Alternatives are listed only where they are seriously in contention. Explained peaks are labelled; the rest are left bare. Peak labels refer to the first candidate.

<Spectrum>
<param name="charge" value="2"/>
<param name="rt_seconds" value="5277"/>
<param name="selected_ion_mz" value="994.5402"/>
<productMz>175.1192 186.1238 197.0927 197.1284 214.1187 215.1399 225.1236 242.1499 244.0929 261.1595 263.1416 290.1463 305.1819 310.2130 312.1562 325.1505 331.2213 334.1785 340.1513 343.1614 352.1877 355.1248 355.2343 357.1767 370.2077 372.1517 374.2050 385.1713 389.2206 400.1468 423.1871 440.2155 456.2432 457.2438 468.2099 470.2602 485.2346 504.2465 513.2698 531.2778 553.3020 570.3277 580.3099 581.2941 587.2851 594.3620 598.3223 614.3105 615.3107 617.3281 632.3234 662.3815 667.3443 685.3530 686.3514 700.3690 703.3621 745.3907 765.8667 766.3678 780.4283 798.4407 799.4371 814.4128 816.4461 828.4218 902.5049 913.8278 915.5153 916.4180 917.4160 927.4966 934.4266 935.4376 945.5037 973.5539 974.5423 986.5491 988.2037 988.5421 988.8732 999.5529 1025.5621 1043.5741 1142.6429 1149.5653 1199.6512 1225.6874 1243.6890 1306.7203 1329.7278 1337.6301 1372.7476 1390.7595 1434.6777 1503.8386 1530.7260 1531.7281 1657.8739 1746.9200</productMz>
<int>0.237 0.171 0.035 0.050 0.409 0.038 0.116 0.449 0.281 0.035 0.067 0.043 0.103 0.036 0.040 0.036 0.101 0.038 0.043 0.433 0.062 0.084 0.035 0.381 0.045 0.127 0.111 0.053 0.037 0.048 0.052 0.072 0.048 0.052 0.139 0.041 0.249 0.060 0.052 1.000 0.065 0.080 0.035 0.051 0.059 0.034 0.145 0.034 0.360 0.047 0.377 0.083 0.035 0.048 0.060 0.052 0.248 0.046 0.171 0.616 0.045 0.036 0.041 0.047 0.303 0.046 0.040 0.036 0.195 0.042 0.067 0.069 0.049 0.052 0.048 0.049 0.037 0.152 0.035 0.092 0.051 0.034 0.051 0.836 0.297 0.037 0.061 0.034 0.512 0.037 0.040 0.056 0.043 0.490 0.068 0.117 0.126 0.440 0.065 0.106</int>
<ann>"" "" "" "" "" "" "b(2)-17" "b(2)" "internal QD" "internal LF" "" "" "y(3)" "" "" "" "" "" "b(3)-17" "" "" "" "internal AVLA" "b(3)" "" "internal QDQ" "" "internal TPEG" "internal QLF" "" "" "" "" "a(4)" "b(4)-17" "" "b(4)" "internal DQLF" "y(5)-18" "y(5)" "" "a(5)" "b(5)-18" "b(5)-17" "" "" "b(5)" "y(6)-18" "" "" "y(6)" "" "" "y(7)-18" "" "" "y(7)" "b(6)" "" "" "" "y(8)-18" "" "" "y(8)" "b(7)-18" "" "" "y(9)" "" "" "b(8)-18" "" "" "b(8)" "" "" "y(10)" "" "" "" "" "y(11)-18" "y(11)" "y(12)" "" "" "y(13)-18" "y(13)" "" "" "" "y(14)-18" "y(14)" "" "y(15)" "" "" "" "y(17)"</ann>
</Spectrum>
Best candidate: LQDQLFTVGAVLATPEGTK - very high, 99%
Calculated mass: 1987.0626 Da; Precursor error: +1.6 ppm; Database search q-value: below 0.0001; From protein: Corrinoid adenosyltransferase (MXAN_5941, Q1CZU5); Residues: 60-78; Organism: Myxococcus xanthus; Precursor neutral mass: 1987.066 Da; Residues the ladder does not order: L1-Q2, P15-E16, G17-K19
Apparently also in the isolation window: NVEIPPGMTIGFDPVEDR, charge 2, m/z 993.48; its peaks: y(1) at 175.1192, b(2) at 214.1187, y(2) at 290.1463, b(3) at 343.1614, b(4) at 456.2432, b(5) at 553.3020, y(5) at 615.3107, y(8) at 934.4266, y(14) at 1530.7260

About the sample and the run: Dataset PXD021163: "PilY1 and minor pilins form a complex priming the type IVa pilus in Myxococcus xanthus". The sample was taken from Myxococcus xanthus DK 1622. The study asks how PilY1 and four minor pilins contribute to type IVa pilus extension in Myxococcus xanthus. Label-free proteomics was used on whole-cell extracts of cells grown on CTT agar and on pull-downs of tagged PilY1.3 or PilW3 against tagged GFP controls, to find interaction partners within the pilus machine. Sample conditions: strain: DK1622 derivative. Peptides were produced with trypsin as the protease. Note that the instrument was Q Exactive.